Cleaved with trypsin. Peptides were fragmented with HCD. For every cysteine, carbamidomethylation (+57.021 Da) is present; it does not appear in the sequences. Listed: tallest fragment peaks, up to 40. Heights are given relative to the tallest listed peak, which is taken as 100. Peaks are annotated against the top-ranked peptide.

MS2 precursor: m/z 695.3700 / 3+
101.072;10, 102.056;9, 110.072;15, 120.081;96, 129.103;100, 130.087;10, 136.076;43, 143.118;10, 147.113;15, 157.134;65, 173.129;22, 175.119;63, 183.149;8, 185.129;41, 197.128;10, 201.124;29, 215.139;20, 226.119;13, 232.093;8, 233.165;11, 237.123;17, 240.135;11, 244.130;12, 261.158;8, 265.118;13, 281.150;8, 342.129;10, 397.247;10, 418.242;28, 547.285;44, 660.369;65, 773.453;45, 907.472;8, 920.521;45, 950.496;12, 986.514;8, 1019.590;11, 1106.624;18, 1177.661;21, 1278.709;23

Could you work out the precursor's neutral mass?
2083.088 Da, calculated as (m/z − 1.00728) × 3.

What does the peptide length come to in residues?
19 residues in total.

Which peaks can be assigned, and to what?
imm. F 120.081
y5 660.369
a2 157.134
y1 175.119
y7 920.521
y6 773.453
y4 547.285
b2 185.129
y3 418.242
y11 1278.709
y10 1177.661
y9 1106.624
internal-DK 244.130
y17^2+ 950.496
y8 1019.590
internal-FL-28 233.165
imm. E 102.056
internal-FL 261.158
internal-SGS 232.093

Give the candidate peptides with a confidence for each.
  LASGSFDKTASVFLLEKDR (high)

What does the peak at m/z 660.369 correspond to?
For m/z 660.369, the assignment is y5: the last 5 residues (LEKDR), charge 1+.

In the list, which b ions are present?
b2.

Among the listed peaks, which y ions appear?
y1, y3, y4, y5, y6, y7, y8, y9, y10, y11 and y17.

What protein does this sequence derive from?
THO complex subunit 3 (THOC3, Q96J01), residues 70 to 88.